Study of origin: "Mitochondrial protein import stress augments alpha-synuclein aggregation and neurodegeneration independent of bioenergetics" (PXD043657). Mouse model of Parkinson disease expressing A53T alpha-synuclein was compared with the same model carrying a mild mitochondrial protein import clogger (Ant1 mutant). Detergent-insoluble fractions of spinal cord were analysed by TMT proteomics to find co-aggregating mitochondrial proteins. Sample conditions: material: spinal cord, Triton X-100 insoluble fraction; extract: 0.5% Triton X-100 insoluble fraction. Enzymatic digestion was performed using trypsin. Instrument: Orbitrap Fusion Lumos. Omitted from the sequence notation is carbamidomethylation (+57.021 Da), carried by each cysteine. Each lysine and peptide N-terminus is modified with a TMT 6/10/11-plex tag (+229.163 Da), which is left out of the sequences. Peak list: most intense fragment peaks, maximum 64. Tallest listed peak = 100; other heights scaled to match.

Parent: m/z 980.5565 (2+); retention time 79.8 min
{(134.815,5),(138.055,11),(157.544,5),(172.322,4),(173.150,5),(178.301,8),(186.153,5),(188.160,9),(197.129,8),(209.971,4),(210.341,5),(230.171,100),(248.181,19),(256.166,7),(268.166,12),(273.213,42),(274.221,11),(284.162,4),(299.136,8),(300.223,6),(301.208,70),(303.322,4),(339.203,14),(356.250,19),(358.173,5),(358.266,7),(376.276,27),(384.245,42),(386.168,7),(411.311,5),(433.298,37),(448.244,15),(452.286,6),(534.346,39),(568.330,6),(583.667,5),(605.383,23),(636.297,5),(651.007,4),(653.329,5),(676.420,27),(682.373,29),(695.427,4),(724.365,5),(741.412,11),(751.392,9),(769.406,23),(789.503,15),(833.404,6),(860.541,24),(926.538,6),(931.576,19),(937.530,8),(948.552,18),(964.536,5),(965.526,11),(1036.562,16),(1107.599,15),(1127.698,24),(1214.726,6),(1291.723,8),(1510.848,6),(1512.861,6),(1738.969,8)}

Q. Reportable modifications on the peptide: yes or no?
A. Yes; oxidation on M2.

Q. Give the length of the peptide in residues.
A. 16 residues.

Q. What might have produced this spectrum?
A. AM(ox)PSNSPVAALAATGK
How sure: 99%
Alternative assignments: none in contention

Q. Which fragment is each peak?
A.
* 197.13 = PV internal
* 230.17 = intact tag
* 256.17 = AAL internal
* 268.17 = PVA internal
* 273.21 = a1
* 284.16 = SPV internal
* 299.14 = PSN internal
* 301.21 = b1
* 339.20 = PVAA internal
* 358.27 = y1-H2O
* 376.28 = y1
* 384.25 = b2-CH4SO
* 386.17 = PSNS internal
* 433.30 = y2
* 448.24 = b2
* 452.29 = PVAAL internal
* 534.35 = y3
* 568.33 = b4-CH4SO
* 605.38 = y4
* 676.42 = y5
* 682.37 = b5-CH4SO
* 769.41 = b6-CH4SO
* 789.50 = y6
* 833.40 = b6
* 860.54 = y7
* 931.58 = y8
* 948.55 = p-CH4SO++
* 965.53 = b8-CH4SO
* 1036.56 = b9-CH4SO
* 1107.60 = b10-CH4SO
* 1127.70 = y10
* 1214.73 = y11
* 1291.72 = b12-CH4SO
* 1512.86 = y14

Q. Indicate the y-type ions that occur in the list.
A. y1, y2, y3, y4, y5, y6, y7, y8, y10, y11 and y14.